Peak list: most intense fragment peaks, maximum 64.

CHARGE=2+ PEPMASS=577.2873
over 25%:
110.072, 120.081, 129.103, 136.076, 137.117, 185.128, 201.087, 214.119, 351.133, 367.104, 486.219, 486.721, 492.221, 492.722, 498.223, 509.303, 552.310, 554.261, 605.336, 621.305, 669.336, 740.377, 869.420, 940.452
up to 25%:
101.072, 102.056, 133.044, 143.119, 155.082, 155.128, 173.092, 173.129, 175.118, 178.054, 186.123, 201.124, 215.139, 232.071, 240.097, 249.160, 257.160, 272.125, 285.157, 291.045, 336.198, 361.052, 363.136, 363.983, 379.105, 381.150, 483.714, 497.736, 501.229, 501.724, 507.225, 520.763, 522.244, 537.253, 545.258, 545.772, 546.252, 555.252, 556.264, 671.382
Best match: GGVAEAC[Carbamidomethyl]PNIR[Label:13C(6)15N(4)]
Confidence in the match: confident, 99%
PTMs: carbamidomethylation on C7 and a heavy SILAC label on R11
Elemental formula: C40[13C]6H78N12[15N]4O16S
Explained intensity: 24%
Cleavages seen: 6 of 10
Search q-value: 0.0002
Protein: Tubulin-specific chaperone E (TBCE, Q15813)
Residues: 146-156
Interpreted peaks: 740.377 [y6] | 869.420 [y7] | 214.119 [b3] | 509.303 [y4] | 940.452 [y8] | 185.128 [y1] | 669.336 [y5] | 102.056 [immonium E] | 257.160 [a4] | 285.157 [b4] | 133.044 [immonium C(cam)] | 272.125 [int(AEA)] | 186.123 [a3]

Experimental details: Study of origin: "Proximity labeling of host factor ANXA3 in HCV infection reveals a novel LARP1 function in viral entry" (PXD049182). Proteins were digested with trypsin. Run on Q Exactive, fragmented with HCD.